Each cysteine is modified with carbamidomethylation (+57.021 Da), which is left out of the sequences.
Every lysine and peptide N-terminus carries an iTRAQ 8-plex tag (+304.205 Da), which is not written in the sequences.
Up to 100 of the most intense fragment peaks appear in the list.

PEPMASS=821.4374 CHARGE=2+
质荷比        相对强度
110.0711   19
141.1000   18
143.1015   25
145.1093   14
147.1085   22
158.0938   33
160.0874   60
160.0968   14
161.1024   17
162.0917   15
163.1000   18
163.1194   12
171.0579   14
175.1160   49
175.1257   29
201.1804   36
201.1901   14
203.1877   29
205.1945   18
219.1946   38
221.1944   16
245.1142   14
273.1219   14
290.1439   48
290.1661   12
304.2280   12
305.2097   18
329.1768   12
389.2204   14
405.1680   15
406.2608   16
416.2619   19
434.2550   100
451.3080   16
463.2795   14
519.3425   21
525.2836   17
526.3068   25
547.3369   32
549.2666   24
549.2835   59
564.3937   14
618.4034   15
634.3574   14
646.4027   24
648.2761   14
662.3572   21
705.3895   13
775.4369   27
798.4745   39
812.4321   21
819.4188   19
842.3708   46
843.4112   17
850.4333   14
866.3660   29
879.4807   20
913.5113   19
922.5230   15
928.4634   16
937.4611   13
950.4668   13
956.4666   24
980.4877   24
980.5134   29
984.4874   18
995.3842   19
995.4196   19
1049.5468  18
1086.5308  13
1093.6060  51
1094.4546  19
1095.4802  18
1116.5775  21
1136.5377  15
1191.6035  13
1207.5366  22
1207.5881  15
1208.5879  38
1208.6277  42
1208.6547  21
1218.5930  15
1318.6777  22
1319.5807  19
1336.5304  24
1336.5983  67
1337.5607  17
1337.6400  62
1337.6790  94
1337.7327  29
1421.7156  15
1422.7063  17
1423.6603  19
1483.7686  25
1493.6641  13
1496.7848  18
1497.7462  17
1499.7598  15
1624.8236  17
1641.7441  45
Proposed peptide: EDITSSAQFALR
Conf.: 0.99
Alternative assignments: none found
Mods: only the fixed ones | Calculated monoisotopic mass: 1640.8677 Da | Bonds covered: 8 of 11
Matched peaks: y1-NH3 at 158.09, y1 at 175.12, whole tag at 305.21, a1 at 406.26, b1 at 434.26, b2 at 549.28, y5 at 634.36, b3 at 662.36, precursor-H2O^2 at 812.43, b5 at 850.43, y8 at 879.48, b6 at 937.46, y9 at 980.51, y10 at 1093.61, y11-NH3 at 1191.60, y11 at 1208.63, b10-NH3 at 1337.64

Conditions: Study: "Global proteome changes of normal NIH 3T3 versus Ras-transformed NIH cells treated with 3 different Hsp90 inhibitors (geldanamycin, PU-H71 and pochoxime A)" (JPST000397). Biological source: Mus musculus. Sample conditions: material: cultured fibroblast cells; time: 24 h treatment; medium: DMEM with 10% fetal bovine serum; mixed in run: normal NIH-3T3 and Ras-transformed NIH-3T3 cells treated with vehicle (DMSO), geldanamycin, PU-H71 or pochoxime A. Cleavage enzyme: trypsin. Acquisition instrument: TripleTOF 5600.